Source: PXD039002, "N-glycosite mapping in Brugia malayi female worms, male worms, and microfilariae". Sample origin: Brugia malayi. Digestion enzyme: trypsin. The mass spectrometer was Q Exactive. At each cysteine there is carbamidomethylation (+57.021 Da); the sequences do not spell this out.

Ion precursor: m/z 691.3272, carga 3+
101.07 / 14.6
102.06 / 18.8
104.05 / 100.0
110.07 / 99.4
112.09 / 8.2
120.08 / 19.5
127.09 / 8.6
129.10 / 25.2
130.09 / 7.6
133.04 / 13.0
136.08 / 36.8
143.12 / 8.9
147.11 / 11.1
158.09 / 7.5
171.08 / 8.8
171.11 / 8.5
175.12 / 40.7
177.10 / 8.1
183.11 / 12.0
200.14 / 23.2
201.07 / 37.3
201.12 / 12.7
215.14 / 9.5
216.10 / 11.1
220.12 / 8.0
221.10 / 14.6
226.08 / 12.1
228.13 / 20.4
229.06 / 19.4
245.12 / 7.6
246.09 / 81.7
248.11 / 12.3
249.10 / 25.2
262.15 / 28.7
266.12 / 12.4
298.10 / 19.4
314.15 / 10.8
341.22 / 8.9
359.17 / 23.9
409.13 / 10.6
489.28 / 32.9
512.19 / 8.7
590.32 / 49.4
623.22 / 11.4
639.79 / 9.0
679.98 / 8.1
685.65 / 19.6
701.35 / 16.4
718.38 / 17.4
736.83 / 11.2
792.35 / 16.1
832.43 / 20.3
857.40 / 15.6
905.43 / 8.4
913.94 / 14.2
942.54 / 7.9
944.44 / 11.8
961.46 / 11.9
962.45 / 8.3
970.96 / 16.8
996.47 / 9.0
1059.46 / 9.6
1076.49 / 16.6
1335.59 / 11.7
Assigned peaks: 101.07: immonium Q; 102.06: immonium E; 104.05: immonium M; 110.07: immonium H; 112.09: immonium R-NH3; 133.04: immonium C(cam); 158.09: y1-NH3; 175.12: y1; 183.11: IS-H2O internal; 200.14: NL-CO internal; 201.12: IS internal; 216.10: TN internal; 228.13: NL internal; 229.06: b2-NH3; 245.12: y2-NH3; 246.09: b2; 262.15: y2; 266.12: QH internal; 298.10: HC internal; 341.22: NLI internal; 359.17: b3; 489.28: y4; 512.19: HCVD internal; 590.32: y5; 685.65: p-NH3³⁺; 701.35: y6-NH3; 718.38: y6; 736.83: y12²⁺; 792.35: b13²⁺; 832.43: y7; 857.40: y14²⁺; 905.43: y15-NH3²⁺; 913.94: y15²⁺; 944.44: y8-NH3; 961.46: y8; 962.45: y16-NH3²⁺; 970.96: y16²⁺; 996.47: b8; 1059.46: y9-NH3; 1076.49: y9; 1335.59: y11
First choice: MNLIQHCVDENQTNISR (secure)
Mods: only the fixed ones | Theoretical neutral mass: 2070.9575 Da | Matched intensity: 74% | Order taken from the database: I4-Q5, C7-V8, N14-I15